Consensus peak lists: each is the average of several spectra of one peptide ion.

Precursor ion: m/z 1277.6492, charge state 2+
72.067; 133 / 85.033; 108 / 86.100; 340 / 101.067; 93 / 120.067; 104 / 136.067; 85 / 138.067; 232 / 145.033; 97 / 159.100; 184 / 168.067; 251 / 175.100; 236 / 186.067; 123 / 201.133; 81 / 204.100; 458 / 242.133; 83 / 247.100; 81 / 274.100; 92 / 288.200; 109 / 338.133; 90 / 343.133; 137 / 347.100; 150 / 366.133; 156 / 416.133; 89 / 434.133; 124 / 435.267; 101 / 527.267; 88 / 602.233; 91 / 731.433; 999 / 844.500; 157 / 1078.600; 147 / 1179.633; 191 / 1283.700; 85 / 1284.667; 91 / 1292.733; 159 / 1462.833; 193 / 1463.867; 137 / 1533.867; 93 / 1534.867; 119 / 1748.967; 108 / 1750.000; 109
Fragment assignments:
mz,ion
288.20,y2 +LR
435.27,y3 +F
731.43,y6 +PAQ
844.50,y7 +I
1078.60,y9 +SF
1179.63,y10 +T
1292.73,y11 +L
1462.83,y13 +GL
1533.87,y14 +A
1748.97,y16 +SQ
416.13,b3-18
1534.87,y14 M+1
Match: WC[+57.0215]SWSVSQAGLLTSFIPAQFLR - 99%
Calculated mass: 2553.2839 Da; Share of listed intensity explained: 38%; Backbone bonds with an ion: 10 of 21; Protein: Amino acid transporter heavy chain SLC3A2 (Slc3a2, Q794F9); Residues: 324-345; Taxon: Rattus norvegicus

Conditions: This one is from Rattus norvegicus. How were the ions fragmented? By CID.